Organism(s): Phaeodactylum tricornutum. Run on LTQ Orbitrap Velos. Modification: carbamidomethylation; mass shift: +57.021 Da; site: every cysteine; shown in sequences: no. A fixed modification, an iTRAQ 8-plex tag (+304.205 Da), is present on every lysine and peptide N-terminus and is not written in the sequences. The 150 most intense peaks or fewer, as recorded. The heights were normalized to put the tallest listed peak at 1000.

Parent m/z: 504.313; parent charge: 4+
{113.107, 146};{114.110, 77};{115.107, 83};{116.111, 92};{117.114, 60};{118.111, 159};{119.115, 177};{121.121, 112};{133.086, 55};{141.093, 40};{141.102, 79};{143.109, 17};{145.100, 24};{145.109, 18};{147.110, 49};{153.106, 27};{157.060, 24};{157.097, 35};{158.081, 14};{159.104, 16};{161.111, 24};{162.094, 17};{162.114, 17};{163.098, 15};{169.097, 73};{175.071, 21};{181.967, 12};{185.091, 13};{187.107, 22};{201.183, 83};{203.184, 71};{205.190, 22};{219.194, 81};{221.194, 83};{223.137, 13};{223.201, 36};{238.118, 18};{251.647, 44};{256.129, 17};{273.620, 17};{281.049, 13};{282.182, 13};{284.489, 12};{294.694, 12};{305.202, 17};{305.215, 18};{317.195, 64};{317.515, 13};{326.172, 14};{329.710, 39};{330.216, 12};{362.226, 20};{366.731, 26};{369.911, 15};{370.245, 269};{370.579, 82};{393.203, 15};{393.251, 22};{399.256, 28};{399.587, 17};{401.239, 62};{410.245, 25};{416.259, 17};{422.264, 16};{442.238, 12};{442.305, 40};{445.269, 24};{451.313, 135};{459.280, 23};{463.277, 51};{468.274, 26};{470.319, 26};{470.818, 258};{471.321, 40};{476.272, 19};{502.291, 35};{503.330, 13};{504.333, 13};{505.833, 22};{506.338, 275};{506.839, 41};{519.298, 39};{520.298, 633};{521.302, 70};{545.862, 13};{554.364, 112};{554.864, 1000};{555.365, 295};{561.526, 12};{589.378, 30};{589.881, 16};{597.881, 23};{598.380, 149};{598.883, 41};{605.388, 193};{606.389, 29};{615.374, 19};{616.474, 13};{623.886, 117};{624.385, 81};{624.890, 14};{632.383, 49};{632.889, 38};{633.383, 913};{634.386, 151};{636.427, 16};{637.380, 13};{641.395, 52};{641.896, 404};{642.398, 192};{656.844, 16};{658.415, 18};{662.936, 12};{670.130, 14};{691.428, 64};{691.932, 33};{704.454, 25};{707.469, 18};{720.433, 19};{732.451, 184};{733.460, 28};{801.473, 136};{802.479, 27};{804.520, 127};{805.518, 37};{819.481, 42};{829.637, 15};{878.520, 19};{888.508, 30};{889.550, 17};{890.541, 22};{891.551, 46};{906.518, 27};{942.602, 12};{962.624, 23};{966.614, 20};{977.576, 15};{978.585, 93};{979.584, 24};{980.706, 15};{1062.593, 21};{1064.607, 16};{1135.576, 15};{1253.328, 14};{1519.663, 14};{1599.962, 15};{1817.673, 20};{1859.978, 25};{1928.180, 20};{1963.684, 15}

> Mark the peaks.
554.864  y5++
633.383  b4
520.298  b3
641.896  y7++
555.365  y5++ iso1
506.338  y4++
370.245  y5+++
470.818  y3++
605.388  a4
642.398  y7++ iso1
732.451  b5
119.115  reporter ion
118.111  reporter ion
634.386  b4 iso1
598.380  y6++
113.107  reporter ion
801.473  b6-H2O
451.313  y1
121.121  reporter ion
116.111  reporter ion
115.107  reporter ion
370.579  y5+++ iso1
141.102  int(PA-CO)
114.110  reporter ion
169.097  int(PA)
521.302  b3 iso1
691.428  y8++
117.114  reporter ion
463.277  b2
819.481  b6
598.883  y6++ iso1
506.839  y4++ iso1
442.305  y2++
471.321  y3++ iso1
502.291  b3-H2O
157.097  int(SP-CO)
691.932  y8++ iso1
589.378  y6-H2O++
888.508  b7-H2O
606.389  a4 iso1
733.460  b5 iso1
399.256  y6+++
802.479  b6-H2O iso1
906.518  b7
704.454  a5
157.060  int(SS-H2O)
445.269  b2-H2O
187.107  int(VS)
175.071  int(SS)
362.226  b1
878.520  a7
615.374  b4-H2O
305.215  cleaved tag
658.415  int(PAGK)
238.118  int(SPA-H2O)
256.129  int(SPA)
399.587  y6+++ iso1
589.881  y6-H2O++ iso1
185.091  int(SP)

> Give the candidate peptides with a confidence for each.
#1 GTGLVSSPAGKK (prob. 0.99)

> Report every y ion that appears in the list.
y1, y2, y3, y4, y5, y6, y7 and y8.

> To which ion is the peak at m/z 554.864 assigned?
The peak at m/z 554.864 belongs to y5++, i.e. the last 5 residues (PAGKK), charge 2+.

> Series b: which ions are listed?
b1, b2, b3, b4, b5, b6 and b7.